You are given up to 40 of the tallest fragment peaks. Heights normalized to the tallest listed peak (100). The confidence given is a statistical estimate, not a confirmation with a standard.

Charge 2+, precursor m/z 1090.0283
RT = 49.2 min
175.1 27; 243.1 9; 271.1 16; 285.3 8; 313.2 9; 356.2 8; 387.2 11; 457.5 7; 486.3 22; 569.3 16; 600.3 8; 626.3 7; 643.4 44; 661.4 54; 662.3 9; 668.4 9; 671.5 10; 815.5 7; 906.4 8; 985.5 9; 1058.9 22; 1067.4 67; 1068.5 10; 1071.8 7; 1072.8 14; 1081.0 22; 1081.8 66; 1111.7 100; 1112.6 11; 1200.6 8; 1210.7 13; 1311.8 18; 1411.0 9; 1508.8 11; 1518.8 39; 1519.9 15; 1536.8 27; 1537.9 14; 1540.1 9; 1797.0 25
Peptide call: RGTGGVDTAAVGS(+27.99)VFDVSNADR
P(correct): 35%
Precursor neutral mass: 2178.042 Da
Explained peaks:
175.1	y1
457.5	y4-H2O
626.3	b7-NH3
643.4	b7
661.4	y6
662.3	y6 M+1
815.5	b9
906.4	y8-NH3
985.5	b11
1081.0	precursor-H2O++
1518.8	b16
1519.9	b16 M+1
1536.8	y15
1537.9	y15 M+1

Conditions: Organism: Homo sapiens. Label-free proteomic profiling of healthy human skeletal muscle biopsies from two groups, to describe molecular differences in muscle under physiological conditions. The proteomes of the two groups were compared as part of a combined morphological, transcriptomic and proteomic study. Sample conditions: material: skeletal muscle biopsy; clinical group: healthy (no neuromuscular disorder); extract: whole tissue protein lysate, tryptic digest. The digestion used trypsin. The peptide ions were fragmented by HCD; the mass spectrometer was Orbitrap Fusion Lumos. Low-resolution MS/MS; allow 0.5 m/z on fragment masses.